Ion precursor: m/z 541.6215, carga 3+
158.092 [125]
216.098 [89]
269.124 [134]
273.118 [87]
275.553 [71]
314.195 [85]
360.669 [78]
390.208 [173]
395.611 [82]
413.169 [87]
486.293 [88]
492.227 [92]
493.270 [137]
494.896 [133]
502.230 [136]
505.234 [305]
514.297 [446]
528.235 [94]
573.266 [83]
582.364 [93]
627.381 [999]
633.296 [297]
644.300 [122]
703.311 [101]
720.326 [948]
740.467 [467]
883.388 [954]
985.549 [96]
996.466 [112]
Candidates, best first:
1. (+57.02)-KGSAILIYSQDQSR (confidence 55%)
2. K(+57.02)GSAILIYSQDQSR (confidence 10%)
Peaks accounted for, assuming the first: 390.208 [y3], 505.234 [y4], 633.296 [y5], 720.326 [y6], 360.669 [y6(2+)], 883.388 [y7], 996.466 [y8], 514.297 [b5], 627.381 [b6], 314.195 [b6(2+)], 740.467 [b7], 158.092 [y1-NH3], 216.098 [internal-SQ]

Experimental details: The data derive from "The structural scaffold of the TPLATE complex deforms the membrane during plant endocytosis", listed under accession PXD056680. The specimen is from Arabidopsis thaliana. For digestion, trypsin was used.